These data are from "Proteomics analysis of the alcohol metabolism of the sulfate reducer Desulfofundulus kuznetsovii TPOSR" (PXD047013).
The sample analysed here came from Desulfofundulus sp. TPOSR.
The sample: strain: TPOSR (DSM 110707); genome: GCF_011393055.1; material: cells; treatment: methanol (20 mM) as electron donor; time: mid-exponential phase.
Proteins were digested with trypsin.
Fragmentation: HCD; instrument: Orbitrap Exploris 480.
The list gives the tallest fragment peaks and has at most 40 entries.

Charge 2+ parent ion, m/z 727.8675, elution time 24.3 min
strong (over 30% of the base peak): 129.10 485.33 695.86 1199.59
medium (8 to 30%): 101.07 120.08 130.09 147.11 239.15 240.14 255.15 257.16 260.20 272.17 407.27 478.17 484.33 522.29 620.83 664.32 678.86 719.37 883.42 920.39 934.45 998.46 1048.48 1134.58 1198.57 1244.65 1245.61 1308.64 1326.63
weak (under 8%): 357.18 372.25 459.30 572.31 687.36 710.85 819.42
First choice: KQSIDVM[Oxidation]DDFLK (confident, 99%)
Mods: oxidation on M7
Molecular formula: C63H103N15O22S
Precursor error: +5.6 ppm
Backbone bonds with an ion: 8 of 11
From protein: Uncharacterized protein (SAMN02745219_03056, A0A1M6L4V5)
Position in protein: 83-94
Peptide ends: one end was not made by the enzyme
Order taken from the database: S3-I4, V6-D8
Explained peaks: 147.11 (y1); 260.20 (y2); 407.27 (y3); 522.29 (y4); 883.42 (y7); 998.46 (y8); 1198.57 (y10); 1326.63 (y11); 257.16 (b2); 572.31 (b5); 1048.48 (b9); 1308.64 (b11); 129.10 (y1-H2O); 130.09 (y1-NH3); 1134.58 (y10-CH4SO); 239.15 (b2-H2O); 240.14 (b2-NH3); 719.37 (p-NH3^2+); 101.07 (Imm-Q); 120.08 (Imm-F); 1199.59 (y10 isotope)